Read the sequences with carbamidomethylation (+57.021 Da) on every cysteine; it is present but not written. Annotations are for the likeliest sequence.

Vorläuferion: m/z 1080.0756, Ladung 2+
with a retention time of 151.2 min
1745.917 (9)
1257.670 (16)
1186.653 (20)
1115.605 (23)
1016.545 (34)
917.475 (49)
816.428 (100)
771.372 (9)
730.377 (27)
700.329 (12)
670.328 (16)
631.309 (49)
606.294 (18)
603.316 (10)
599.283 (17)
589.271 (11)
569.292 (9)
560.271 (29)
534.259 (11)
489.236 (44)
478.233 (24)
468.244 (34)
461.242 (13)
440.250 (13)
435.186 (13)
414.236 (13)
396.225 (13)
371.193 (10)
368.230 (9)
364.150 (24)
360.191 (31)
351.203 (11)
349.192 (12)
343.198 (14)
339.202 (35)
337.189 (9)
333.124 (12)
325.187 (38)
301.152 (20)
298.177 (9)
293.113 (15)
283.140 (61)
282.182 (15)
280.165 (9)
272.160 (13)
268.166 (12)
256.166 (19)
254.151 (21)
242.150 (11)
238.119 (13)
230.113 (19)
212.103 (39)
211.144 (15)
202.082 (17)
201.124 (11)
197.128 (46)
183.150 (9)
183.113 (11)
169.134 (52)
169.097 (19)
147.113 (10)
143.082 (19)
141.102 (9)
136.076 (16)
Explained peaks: y1 = 147.113; y3 = 349.192; y4 = 478.233; y5 = 606.294; y7 = 816.428; y8 = 917.475; y9 = 1016.545; y10 = 1115.605; y11 = 1186.653; y16 = 1745.917; b2 = 143.082; b3 = 256.166; b4 = 343.198; b5 = 414.236; y2-NH3 = 201.124; y5-NH3 = 589.271; b4-H2O = 325.187; b5-H2O = 396.225; int(AAV) = 242.150; int(ALS-H2O) = 254.151; int(APV) = 268.166; int(ALS) = 272.160; int(VTP-H2O) = 280.165; int(VTP) = 298.177; int(PLQ) = 339.202; int(PVY) = 360.191; int(YEA) = 364.150; int(LQE) = 371.193; int(YEAA) = 435.186; int(TPLQ) = 440.250; int(PLQE) = 468.244; int(PVYE) = 489.236; int(PVYEA) = 560.271; int(PLQEM) = 599.283; int(PVYEAA) = 631.309; int(PLQEMA) = 670.328; imm(Y) = 136.076
ID: AALSAPVYEAAVVTPLQEMAK - very strong, 99%
Mods: none
Elemental formula: C97H159N23O30S
Theoretical neutral mass: 2158.1344 Da
Precursor mass error: +1.0 ppm
Intensity explained: 62%
Backbone bonds with an ion: 13 of 20
Species: Proteus mirabilis

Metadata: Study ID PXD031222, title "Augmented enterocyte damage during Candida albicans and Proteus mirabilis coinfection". The study's record names Candida albicans and Proteus mirabilis HI4320. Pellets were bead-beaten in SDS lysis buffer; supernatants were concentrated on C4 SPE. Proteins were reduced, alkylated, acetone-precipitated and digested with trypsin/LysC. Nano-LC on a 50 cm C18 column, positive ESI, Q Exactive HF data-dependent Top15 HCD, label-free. Sample details: strain: HI4320; medium: KBM cell culture medium; treatment: none (unconditioned medium); time: 5 h. Proteins were subjected to digestion with trypsin. These spectra were measured on Q Exactive HF.